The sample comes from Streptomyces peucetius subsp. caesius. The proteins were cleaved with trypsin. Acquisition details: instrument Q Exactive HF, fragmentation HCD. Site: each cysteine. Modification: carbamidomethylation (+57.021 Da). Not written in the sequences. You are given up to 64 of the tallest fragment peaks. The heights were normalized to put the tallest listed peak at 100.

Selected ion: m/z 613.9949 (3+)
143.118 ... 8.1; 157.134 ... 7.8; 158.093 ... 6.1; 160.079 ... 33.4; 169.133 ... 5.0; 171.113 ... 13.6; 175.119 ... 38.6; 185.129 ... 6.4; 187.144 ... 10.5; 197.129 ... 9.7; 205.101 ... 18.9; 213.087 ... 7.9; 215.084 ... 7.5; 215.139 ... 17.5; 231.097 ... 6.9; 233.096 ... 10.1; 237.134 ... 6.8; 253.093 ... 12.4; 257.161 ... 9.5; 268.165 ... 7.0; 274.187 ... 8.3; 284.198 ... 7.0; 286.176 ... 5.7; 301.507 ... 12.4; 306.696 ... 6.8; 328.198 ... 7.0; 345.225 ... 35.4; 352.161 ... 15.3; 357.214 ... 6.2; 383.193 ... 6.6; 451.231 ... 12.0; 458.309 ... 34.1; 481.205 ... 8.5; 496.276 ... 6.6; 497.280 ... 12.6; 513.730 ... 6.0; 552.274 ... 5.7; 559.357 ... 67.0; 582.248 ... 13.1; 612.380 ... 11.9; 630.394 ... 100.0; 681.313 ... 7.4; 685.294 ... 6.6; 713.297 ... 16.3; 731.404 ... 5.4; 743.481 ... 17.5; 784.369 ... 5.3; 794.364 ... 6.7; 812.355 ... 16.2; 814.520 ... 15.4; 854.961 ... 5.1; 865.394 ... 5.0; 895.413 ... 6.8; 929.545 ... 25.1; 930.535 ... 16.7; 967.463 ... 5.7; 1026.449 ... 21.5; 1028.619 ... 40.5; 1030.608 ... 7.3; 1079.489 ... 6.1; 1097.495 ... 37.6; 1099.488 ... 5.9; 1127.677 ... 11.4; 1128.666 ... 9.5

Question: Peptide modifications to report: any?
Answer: Negative.

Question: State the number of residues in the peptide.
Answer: It contains 17 residues.

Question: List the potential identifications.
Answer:
* MTEVDHVVDAIATLAVR - 0.99

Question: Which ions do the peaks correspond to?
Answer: 143.118 [AV-CO internal], 157.134 [AI-CO internal], 158.093 [y1-NH3], 171.113 [AV internal], 175.119 [y1], 185.129 [AI internal], 187.144 [TL-CO internal], 197.129 [TL-H2O internal], 205.101 [a2], 213.087 [TE-H2O internal], 215.084 [b2-H2O], 215.139 [TL internal], 231.097 [TE internal], 233.096 [b2], 237.134 [HV internal], 253.093 [DH internal], 257.161 [y2-NH3], 268.165 [IAT-H2O internal], 274.187 [y2], 284.198 [LAV internal], 286.176 [IAT internal], 306.696 [y6-H2O 2+], 328.198 [y3-NH3], 345.225 [y3], 352.161 [VDH internal], 357.214 [AIAT internal], 451.231 [VDHV internal], 458.309 [y4], 481.205 [EVDH internal], 513.730 [b9 2+], 559.357 [y5], 612.380 [y6-H2O], 630.394 [y6], 685.294 [a6], 713.297 [b6], 731.404 [y14-NH3 2+], 743.481 [y7], 784.369 [a7], 812.355 [b7], 814.520 [y8], 854.961 [y16 2+], 929.545 [y9], 1026.449 [b9], 1028.619 [y10], 1079.489 [b10-H2O], 1097.495 [b10], 1127.677 [y11]

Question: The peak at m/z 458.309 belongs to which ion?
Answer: Ion y4 is the peak at m/z 458.309: the last 4 residues (LAVR), charge 1+.